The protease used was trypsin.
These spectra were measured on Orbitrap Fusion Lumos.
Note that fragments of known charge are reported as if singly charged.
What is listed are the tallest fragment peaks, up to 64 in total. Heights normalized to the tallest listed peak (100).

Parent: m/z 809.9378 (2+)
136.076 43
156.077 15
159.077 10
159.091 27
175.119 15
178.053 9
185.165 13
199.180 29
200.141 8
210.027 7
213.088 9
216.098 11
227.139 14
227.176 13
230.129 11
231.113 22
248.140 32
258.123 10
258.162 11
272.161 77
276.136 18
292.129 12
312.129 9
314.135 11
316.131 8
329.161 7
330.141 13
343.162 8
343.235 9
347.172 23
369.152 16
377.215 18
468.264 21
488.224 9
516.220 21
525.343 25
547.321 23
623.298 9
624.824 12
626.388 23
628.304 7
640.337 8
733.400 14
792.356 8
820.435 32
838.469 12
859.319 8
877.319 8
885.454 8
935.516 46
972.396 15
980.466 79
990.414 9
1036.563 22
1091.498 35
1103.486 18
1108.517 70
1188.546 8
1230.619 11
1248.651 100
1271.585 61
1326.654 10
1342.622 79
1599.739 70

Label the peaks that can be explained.
b2 (159.077), b3 (272.161), internal-PDT (314.135), y9++ (468.264), y5 (525.343), y12++ (624.824), y6 (626.388), y8 (838.469), y9 (935.516), y10 (1036.563), y12 (1248.651)

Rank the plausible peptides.
SALVPDTPPDTPPALK
Est. probability: 99%
Alternatives: none close